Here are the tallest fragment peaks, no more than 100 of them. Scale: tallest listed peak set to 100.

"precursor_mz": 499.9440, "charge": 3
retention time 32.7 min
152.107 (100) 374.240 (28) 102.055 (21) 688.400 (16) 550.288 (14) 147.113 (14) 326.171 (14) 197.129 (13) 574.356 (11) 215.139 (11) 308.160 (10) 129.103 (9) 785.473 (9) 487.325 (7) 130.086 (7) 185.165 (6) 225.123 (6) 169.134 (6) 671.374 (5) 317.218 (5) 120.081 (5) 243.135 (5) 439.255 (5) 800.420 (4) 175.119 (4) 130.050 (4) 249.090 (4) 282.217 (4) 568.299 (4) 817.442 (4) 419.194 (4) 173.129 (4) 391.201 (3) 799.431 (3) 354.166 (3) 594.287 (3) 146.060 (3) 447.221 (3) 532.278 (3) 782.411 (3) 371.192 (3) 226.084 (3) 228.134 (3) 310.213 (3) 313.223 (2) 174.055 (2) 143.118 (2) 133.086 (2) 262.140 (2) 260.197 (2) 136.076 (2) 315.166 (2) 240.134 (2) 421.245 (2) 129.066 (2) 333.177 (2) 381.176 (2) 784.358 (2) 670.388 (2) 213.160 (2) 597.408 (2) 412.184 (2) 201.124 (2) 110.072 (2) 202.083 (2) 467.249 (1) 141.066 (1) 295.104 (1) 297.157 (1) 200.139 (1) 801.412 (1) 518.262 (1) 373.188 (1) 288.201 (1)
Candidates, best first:
1. ELEK(+68.03)LENSLGGIK (prob. 99%)
Modifications: crotonylation on K4
Chemical formula: C66H112N16O23
Explained intensity: 43%
Bonds covered: 10 of 12
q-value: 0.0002
Protein: Small ribosomal subunit protein uS2 (rpsB, P0A7V2)
Protein's organism: Escherichia coli
Neutral mass: 1496.810 Da
Order taken from the database: E1-L2, E3-K4
Peak annotations:
102.055  a1
129.103  y1-H2O
130.086  y1-NH3
147.113  y1
215.139  a2
225.123  b2-H2O
228.134  int(LGG)
243.135  b2
260.197  y2
297.157  int(NSL-H2O)
315.166  int(NSL)
317.218  y3
354.166  b3-H2O
374.240  y4
421.245  int(LEK(+68.03)-H2O)
439.255  int(LEK(+68.03))
487.325  y5
550.288  b4-H2O
568.299  b4
574.356  y6
670.388  y7-H2O
671.374  y7-NH3
688.400  y7
799.431  y8-H2O
800.420  y8-NH3
817.442  y8

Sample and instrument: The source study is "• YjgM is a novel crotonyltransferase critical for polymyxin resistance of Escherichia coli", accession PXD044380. Material from Escherichia coli was analysed. Conditions of this sample: material: whole-cell protein; genotype: wild type; extract: crotonyl-lysine peptide enrichment. Digestion enzyme: trypsin. Which instrument and fragmentation? Q Exactive and HCD.